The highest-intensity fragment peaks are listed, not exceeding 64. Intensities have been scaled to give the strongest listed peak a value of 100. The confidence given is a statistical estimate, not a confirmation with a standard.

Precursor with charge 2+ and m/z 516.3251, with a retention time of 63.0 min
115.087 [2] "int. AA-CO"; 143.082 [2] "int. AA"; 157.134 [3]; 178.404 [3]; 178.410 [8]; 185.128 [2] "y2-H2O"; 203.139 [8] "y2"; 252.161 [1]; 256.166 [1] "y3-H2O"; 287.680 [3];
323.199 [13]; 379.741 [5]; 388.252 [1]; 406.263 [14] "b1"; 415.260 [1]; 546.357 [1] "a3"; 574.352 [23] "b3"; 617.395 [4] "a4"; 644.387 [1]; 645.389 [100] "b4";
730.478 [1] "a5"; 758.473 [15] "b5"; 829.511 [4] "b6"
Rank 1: [+304.2071]-TPAALAAL
Chance of being right: 99%
Formula: C41[13C]7H83N9[15N]2O13
Cleavages seen: 5 of 7
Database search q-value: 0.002
Protein: Serine/arginine repetitive matrix protein 2 (SRRM2, Q9UQ35)
Protein positions: 2302-2309
Cleavage: one end was not made by the enzyme

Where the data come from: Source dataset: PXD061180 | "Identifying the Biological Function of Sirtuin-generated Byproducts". Material from Homo sapiens was analysed. Conditions of this sample: strain: HCT116; material: cell lysate; extract: soluble fraction after 48-58 °C heat gradient; multiplexed treatments: water control, O-acetyl-ADP-ribose, ADP-ribose, nicotinamide, NAD, AMP (1 mM each). The digestion used trypsin. The peptide ions were fragmented by HCD; the mass spectrometer was Orbitrap Fusion Lumos.